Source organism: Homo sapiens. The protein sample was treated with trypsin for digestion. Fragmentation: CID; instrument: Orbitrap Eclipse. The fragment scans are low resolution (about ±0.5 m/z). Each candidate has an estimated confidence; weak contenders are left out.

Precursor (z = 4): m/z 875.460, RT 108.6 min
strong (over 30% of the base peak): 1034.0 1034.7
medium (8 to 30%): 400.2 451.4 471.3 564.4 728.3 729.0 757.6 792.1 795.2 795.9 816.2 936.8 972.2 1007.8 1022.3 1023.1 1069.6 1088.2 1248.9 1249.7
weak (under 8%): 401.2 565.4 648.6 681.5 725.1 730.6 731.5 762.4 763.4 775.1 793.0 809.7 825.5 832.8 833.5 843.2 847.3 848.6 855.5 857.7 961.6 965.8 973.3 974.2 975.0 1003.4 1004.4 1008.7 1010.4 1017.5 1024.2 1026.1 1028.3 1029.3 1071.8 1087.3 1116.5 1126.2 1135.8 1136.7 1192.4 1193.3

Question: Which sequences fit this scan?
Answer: [TMTpro]-FLSAFHEPQVGLIQAAQQLLC[Carbamidomethyl]DEQAPQR [secure]

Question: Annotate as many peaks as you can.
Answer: 400.2 y3, 401.2 y3 isotope, 471.3 y4, 728.3 y6, 816.2 b12 2+, 825.5 y7-H2O, 936.8 b14 2+, 972.2 b15 2+, 1003.4 y8, 1004.4 y8 isotope, 1007.8 b16 2+, 1069.6 y19 2+, 1071.8 b17 2+, 1116.5 y9, 1135.8 b18 2+, 1136.7 b7, 1248.9 b20 2+